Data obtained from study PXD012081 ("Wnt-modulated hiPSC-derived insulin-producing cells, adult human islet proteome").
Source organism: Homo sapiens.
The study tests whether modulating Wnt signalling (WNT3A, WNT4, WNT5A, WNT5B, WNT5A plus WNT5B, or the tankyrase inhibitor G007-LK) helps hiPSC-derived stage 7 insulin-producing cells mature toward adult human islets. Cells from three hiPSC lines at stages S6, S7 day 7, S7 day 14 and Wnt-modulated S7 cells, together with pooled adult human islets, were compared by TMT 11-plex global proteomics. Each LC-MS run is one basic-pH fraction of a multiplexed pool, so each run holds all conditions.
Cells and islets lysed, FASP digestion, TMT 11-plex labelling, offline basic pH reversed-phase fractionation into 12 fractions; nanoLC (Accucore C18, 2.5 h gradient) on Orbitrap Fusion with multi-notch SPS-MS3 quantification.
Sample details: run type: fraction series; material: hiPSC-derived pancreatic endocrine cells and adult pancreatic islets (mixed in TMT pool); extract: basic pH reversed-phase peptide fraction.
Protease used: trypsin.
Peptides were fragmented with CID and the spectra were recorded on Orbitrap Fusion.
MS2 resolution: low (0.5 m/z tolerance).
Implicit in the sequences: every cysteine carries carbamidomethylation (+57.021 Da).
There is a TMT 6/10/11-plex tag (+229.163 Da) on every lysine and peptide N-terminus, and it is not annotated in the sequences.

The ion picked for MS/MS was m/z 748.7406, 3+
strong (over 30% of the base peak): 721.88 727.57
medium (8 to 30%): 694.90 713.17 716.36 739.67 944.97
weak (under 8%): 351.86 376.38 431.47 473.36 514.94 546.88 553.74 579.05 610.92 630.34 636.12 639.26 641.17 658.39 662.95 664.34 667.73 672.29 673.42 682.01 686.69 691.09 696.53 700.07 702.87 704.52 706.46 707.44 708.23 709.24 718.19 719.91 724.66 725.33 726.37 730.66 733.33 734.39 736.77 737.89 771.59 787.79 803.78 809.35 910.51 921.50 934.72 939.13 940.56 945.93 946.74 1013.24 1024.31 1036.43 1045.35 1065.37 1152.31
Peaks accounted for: y5 = 639.26 | y7 = 809.35 | y8 = 910.51 | y12++ = 662.95 | y6-H2O = 734.39 | y13-H2O++ = 727.57 | b14-H2O++ = 944.97
Peptide: KDAM(ox)TAQNTGISTLYR
Estimated confidence: very strong
Also possible: none close
Mods: oxidation on M4 | Precursor mass error: +0.6 ppm | Share of listed intensity explained: 34% | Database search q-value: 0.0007 | Order not fixed by the main ion series: K1-M4, T5-N8, G10-I11, S12-R16